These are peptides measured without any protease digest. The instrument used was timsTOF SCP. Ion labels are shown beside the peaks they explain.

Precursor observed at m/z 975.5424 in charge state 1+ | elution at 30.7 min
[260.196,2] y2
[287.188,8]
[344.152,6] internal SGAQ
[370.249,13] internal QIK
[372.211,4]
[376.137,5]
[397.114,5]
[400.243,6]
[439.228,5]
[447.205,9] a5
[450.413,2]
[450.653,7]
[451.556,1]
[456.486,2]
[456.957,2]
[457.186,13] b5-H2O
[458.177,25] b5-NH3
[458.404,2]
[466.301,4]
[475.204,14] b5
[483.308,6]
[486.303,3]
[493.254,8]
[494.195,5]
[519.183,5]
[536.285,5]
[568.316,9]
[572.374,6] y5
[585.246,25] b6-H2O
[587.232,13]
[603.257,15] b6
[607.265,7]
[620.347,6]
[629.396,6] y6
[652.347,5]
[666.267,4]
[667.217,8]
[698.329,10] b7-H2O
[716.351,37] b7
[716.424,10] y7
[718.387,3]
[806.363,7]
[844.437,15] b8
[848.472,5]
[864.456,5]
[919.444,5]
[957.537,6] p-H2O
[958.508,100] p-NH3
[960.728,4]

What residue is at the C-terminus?
Leucine or isoleucine (L/I).

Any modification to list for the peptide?
No reportable modification.

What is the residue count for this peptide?
The peptide is 9 residues long.

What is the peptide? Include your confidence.
QMSGAQIKI (near certain)

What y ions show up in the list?
y2, y5, y6 and y7.

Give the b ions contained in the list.
b5, b6, b7 and b8.

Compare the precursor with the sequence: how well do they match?
Using the theoretical m/z of 975.5292, one obtains an error of +13.6 ppm.

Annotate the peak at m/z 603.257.
The peak at m/z 603.257 comes from b6, that is, the first 6 residues (QMSGAQ), charge 1+.